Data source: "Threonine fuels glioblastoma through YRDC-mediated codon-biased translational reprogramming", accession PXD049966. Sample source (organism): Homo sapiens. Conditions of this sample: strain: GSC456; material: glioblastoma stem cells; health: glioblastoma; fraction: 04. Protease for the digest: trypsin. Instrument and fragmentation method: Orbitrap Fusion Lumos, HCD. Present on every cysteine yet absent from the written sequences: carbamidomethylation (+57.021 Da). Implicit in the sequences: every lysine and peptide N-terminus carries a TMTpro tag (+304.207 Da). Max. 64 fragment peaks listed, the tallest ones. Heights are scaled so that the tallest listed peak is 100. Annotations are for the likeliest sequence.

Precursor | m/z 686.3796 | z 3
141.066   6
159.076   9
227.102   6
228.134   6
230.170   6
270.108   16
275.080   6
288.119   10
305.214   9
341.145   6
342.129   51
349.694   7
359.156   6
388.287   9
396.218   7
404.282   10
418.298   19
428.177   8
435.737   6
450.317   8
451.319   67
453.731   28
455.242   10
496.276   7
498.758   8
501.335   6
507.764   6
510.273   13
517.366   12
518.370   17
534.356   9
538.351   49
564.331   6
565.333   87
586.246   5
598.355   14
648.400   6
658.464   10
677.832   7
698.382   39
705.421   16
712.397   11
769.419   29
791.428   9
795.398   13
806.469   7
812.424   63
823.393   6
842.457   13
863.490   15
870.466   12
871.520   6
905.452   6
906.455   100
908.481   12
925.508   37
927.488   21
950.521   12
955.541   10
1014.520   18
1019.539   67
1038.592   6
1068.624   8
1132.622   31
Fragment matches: {"451.319": "y_1 +K", "538.351": "y_2 +S", "698.382": "y_3 +C", "349.694": "y_3++", "812.424": "y_4 +N", "925.508": "y_5 +I", "1038.592": "y_6 +I", "418.298": "b_1 +I", "565.333": "b_2 +M(+15.99)", "791.428": "b_4 +PE", "906.455": "b_5 +D", "1019.539": "b_6 +I", "1132.622": "b_7 +I", "795.398": "y_4-NH3", "908.481": "y_5-NH3", "501.335": "b_2-CH4SO", "842.457": "b_5-CH4SO", "955.541": "b_6-CH4SO", "1068.624": "b_7-CH4SO", "227.102": "internal PE", "228.134": "internal IN", "275.080": "internal NC", "342.129": "internal PED", "305.214": "intact tag"}
Leading candidate: IM(+15.99)PEDIIINCSK
Match confidence: secure
Modified residues: oxidation on M2
Molecular formula: C77[13C]14H155N17[15N]4O27S2
Monoisotopic mass: 2056.1194 Da
Explained intensity: 63%
Bond coverage: 10 of 11
Source protein: DNA topoisomerase 1 (TOP1, P11387)
Taxon: Homo sapiens
Precursor neutral mass: 2056.117 Da